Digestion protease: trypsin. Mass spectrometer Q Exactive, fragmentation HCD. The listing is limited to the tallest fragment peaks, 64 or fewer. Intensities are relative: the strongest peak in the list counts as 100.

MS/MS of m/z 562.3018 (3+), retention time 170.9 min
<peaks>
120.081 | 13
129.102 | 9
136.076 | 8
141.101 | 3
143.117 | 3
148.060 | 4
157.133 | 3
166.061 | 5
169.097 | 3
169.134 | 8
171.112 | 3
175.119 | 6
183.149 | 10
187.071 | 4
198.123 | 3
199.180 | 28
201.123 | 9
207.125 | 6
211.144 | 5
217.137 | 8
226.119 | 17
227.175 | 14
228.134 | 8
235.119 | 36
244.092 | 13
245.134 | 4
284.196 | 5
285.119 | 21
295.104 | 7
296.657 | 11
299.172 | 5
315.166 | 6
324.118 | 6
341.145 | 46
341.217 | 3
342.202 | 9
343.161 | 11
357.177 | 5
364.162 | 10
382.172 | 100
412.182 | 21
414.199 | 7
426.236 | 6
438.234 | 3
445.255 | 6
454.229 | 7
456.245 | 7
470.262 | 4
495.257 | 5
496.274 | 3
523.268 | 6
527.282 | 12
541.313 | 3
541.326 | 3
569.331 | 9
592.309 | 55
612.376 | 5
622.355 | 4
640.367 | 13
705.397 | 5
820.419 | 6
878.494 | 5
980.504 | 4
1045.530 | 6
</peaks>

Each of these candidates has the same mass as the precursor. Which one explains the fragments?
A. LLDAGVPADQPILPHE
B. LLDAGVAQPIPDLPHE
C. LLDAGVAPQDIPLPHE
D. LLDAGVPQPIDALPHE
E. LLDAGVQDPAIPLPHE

C

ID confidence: 0.99
Labelled peaks: 148.060: y1, 285.119: y2, 382.172: y3, 495.257: y4, 592.309: y5, 296.657: y5(2+), 705.397: y6, 820.419: y7, 1045.530: y9, 523.268: y9(2+), 227.175: b2, 342.202: b3, 470.262: b5, 569.331: b6, 640.367: b7, 980.504: b10, 364.162: y3-H2O, 622.355: b7-H2O, 199.180: a2, 612.376: a7, 141.101: int AP-CO, 143.117: int VA-CO, 169.097: int AP, 171.112: int VA, 183.149: int IP-CO, 187.071: int DA, 198.123: int PQ-CO, 207.125: int PH-CO, 211.144: int IP, 226.119: int PQ, 228.134: int AGV, 235.119: int PH, 244.092: int QD, 299.172: int AGVA, 341.145: int PQD, 343.161: int DAGV, 357.177: int QDI, 412.182: int APQD, 445.255: int PLPH, 454.229: int PQDI